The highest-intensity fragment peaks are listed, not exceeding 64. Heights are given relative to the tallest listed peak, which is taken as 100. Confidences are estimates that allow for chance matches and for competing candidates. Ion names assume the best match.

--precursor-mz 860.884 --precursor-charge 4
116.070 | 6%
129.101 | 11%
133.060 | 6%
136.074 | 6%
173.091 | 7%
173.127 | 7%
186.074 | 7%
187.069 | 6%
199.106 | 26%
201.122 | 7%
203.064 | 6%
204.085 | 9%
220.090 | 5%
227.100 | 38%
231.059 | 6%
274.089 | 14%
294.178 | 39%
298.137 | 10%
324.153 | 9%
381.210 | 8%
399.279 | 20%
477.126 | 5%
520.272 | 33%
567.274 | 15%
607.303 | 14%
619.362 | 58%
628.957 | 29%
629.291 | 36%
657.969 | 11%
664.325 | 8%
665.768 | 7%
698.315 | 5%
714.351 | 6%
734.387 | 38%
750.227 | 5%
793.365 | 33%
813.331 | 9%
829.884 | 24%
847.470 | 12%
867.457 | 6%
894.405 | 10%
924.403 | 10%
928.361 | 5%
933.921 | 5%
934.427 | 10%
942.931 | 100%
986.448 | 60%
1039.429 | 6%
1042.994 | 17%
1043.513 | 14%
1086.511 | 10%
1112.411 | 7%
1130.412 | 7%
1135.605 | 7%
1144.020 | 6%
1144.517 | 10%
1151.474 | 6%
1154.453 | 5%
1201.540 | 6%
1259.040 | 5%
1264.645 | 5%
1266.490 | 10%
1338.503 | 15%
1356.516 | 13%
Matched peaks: [(734.39, "y6"), (847.47, "y7"), (1135.61, "y9"), (1264.65, "y10"), (714.35, "y11++"), (829.88, "y13++"), (894.41, "y14++"), (942.93, "y15++"), (628.96, "y15+++"), (986.45, "y16++"), (657.97, "y16+++"), (1042.99, "y17++"), (1086.51, "y18++"), (1144.02, "y19++"), (1201.54, "y20++"), (1259.04, "y21++"), (227.10, "b2"), (324.15, "b3"), (520.27, "b5"), (607.30, "b6"), (664.33, "b7"), (793.37, "b8"), (924.40, "b9"), (1039.43, "b10"), (1154.45, "b11"), (1356.52, "b13"), (933.92, "y15-H2O++"), (934.43, "y15-NH3++"), (1338.50, "b13-H2O"), (199.11, "a2"), (173.13, "internal-SL-CO"), (187.07, "internal-GE"), (201.12, "internal-SL"), (203.06, "internal-N(+0.98)S"), (231.06, "internal-DD"), (294.18, "internal-PPV"), (298.14, "internal-PEA"), (381.21, "internal-PPVS"), (477.13, "internal-MDDN(+0.98)"), (567.27, "internal-PPVSGE"), (136.07, "imm Y"), (629.29, "y15+++ iso1"), (1144.52, "y19++ iso1")]
Top hit: PEPPVSGEMDDN(+0.98)SLSPEAC(+57.02)YEC(+57.02)KINGYPKR
Estimated probability: 0.99
Modified residues: deamidation on N12, carbamidomethylation on C19 and carbamidomethylation on C22
Calculated monoisotopic mass: 3439.5007 Da
Intensity explained: 77%
Cleavages seen: 20 of 29
From protein: Fibrillin-1 (FBN1, P35555)
Observed mass: 3439.507 Da

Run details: organism=Homo sapiens. Recorded for this sample: material: urine; clinical group: healthy; extract: endogenous peptide fraction (ultrafiltrate); fraction: fraction 7-9; method: LC-MS/MS, Q Exactive. Fragmentation = HCD.